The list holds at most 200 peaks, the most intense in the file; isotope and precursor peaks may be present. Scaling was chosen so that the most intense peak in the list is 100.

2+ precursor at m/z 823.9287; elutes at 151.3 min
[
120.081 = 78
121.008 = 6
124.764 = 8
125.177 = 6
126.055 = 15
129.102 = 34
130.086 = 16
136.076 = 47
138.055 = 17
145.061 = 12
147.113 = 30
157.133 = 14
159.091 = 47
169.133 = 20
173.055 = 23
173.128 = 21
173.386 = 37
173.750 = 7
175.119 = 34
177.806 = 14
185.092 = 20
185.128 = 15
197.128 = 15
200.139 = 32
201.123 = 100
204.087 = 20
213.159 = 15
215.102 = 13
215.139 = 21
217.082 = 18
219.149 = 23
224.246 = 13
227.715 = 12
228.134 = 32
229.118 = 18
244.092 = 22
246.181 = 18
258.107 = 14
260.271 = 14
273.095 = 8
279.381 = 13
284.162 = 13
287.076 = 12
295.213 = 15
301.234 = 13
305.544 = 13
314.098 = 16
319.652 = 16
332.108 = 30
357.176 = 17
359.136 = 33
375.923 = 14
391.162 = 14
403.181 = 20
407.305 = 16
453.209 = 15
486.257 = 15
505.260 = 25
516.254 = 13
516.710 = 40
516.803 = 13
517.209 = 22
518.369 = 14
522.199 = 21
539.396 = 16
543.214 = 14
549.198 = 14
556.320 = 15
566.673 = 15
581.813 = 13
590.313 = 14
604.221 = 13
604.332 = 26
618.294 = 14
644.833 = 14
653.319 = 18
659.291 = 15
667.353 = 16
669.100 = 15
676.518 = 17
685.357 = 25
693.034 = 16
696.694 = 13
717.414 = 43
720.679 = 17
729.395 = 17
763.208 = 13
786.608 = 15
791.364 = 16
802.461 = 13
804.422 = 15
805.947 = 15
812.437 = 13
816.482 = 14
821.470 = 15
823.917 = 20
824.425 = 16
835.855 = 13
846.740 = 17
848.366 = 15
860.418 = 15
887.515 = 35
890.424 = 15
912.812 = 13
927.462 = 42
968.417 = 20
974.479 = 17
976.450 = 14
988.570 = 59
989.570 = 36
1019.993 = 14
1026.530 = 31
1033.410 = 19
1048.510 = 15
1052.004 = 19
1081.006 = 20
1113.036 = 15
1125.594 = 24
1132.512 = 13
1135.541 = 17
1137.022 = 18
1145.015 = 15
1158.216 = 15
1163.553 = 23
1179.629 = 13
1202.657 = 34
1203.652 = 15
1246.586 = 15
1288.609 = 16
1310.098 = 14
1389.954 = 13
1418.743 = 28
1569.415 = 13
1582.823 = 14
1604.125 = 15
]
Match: DLDTDVTAVLVGSDVK [confident, 99%]
Chemical formula: C70H119N17O28; Theoretical neutral mass: 1645.8410 Da; Bonds covered: 10 of 15; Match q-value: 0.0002; Observed mass: 1645.843 Da; Residues whose order the peaks leave open: D1-L2, D3-T4, D5-V6, G12-D14
Peak assignments: 201.123: a2+, 988.570: y10+, 717.414: y7+, 989.570: y10+ 13C, 887.515: y9+, 129.102: y1-H2O+, 1202.657: y12+, 147.113: y1+, 332.108: DTD internal, 1418.743: y14+, 604.332: y6+, 505.260: y5+, 246.181: y2+, 229.118: b2+, 130.086: y1-NH3+, 314.098: DTD-H2O internal, 1203.652: y12+ 13C, 659.291: b6+, 816.482: y8+

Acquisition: Conditions of this sample: organism: human gut microbiota; material: fecal microbes (stool). The digestion used trypsin. Fragmentation was carried out by HCD, with Orbitrap Fusion as the instrument.